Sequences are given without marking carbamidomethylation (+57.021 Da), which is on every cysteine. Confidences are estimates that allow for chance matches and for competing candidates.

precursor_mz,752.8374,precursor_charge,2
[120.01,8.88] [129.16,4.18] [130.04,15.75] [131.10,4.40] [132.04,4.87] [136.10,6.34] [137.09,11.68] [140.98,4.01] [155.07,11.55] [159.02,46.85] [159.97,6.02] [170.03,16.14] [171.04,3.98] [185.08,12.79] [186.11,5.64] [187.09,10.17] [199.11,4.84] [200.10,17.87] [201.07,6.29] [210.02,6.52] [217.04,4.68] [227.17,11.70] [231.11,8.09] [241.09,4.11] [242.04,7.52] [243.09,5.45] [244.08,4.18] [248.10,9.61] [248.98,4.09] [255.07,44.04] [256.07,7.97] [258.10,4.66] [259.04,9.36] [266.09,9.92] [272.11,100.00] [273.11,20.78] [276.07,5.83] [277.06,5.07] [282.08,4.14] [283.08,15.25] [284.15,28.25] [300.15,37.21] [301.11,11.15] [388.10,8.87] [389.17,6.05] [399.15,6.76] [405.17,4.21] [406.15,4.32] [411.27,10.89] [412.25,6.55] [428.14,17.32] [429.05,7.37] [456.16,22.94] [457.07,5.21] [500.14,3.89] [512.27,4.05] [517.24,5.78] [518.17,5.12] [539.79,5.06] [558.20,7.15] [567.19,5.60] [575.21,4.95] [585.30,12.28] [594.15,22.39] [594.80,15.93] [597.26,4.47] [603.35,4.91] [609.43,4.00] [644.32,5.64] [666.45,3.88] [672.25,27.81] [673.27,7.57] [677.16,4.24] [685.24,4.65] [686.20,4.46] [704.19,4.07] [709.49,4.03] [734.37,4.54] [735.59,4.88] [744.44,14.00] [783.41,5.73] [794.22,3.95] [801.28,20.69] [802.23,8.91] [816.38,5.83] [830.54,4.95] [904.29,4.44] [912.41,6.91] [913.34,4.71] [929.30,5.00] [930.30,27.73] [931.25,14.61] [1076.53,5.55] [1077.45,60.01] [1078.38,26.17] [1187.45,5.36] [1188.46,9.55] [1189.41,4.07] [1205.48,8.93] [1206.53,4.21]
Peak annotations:
| m/z | ion |
|---|---|
| 155.07 | y(1) |
| 284.15 | y(2) |
| 399.15 | y(3) |
| 456.16 | y(4) |
| 585.30 | y(5) |
| 672.25 | y(6) |
| 801.28 | y(7) |
| 930.30 | y(8) |
| 1077.45 | y(9) |
| 1205.48 | y(10) |
| 300.15 | b(2) |
| 428.14 | b(3) |
| 575.21 | b(4) |
| 137.09 | y(1)-H2O |
| 266.09 | y(2)-H2O |
| 567.19 | y(5)-H2O |
| 912.41 | y(8)-H2O |
| 1187.45 | y(10)-H2O |
| 1188.46 | y(10)-NH3 |
| 282.08 | b(2)-H2O |
| 283.08 | b(2)-NH3 |
| 411.27 | b(3)-NH3 |
| 558.20 | b(4)-NH3 |
| 816.38 | b(6)-NH3 |
| 272.11 | a(2) |
| 120.01 | Imm-F |
| 457.07 | y(4) isotope |
| 673.27 | y(6) isotope |
| 802.23 | y(7) isotope |
| 931.25 | y(8) isotope |
| 1078.38 | y(9) isotope |
| 1189.41 | y(10)-NH3 isotope |
| 1206.53 | y(10) isotope |
Candidate peptides:
- WLQFEESEGDEK[Label:13C(6)15N(2)] | firm, 99%
Elemental formula: C60[13C]6H93N13[15N]2O25 | Mass error: -0.4 ppm | Share of listed intensity explained: 51% | Bond coverage: 10 of 11 | Protein: rRNA biogenesis protein RRP5 (RRP5, Q05022) | Protein positions: 1695-1706 | Observed mass: 1503.660 Da

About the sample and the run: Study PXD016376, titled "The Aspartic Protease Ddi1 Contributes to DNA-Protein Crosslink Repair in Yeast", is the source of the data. The sample originates from Saccharomyces cerevisiae. Experimental condition: material: chromatin fraction. The enzyme used for digestion was trypsin. MS instrument: Orbitrap Fusion | fragmentation: HCD. MS2 resolution: low (0.5 m/z tolerance).